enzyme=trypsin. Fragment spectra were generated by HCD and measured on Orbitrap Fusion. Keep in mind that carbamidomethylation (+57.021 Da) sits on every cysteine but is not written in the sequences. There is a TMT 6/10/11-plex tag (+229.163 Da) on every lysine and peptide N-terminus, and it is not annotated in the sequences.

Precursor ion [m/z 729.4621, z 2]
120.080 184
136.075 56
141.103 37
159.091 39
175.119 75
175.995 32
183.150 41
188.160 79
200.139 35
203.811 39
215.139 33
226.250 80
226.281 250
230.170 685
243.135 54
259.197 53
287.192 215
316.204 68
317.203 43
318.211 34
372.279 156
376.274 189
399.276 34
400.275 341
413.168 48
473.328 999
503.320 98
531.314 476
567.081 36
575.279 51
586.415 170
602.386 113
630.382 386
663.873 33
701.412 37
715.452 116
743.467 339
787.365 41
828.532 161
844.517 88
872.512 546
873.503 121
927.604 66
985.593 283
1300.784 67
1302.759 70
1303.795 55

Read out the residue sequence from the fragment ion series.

The precursor, m/z 729.4621 with charge state 2+, has neutral mass 1456.910 Da.

y series, read from the C-terminus, beginning at water plus a proton (19.018):
y1 376.274: +357.256 = K(+229.16)
y2 473.328: +97.054 = P
y3 586.415: +113.087 = L/I
y4 715.452: +129.037 = E
y5 828.532: +113.080 = L/I
y6 927.604: +99.072 = V
Remainder from the last y ion to MH+: 530.31 = residues not identified by this step

b ladder from the N-terminus, baseline proton = 1.007:
b1 287.192: +286.185 = G with the terminal +229.16
b2 400.275: +113.083 = L/I
b3 531.314: +131.039 = M
b4 630.382: +99.068 = V
b5 743.467: +113.085 = L/I
b6 872.512: +129.045 = E
b7 985.593: +113.081 = L/I
Gap between the last b ion and the whole peptide (MH+, less water): 454.31 = a gap that could be K(+229.16) + P

matched_peptide = GLMVLELPK; calculated_mass = 1456.909 Da. The masses do not tell L from I, so that choice is not read from the ladders.

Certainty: high
What each peak is: 376.274 y1, 473.328 y2, 586.415 y3, 715.452 y4, 828.532 y5, 927.604 y6, 287.192 b1, 400.275 b2, 531.314 b3, 630.382 b4, 743.467 b5, 872.512 b6, 985.593 b7, 259.197 a1, 372.279 a2, 503.320 a3, 602.386 a4, 844.517 a6, 215.139 int(LE-CO), 243.135 int(LE), 230.170 tag ion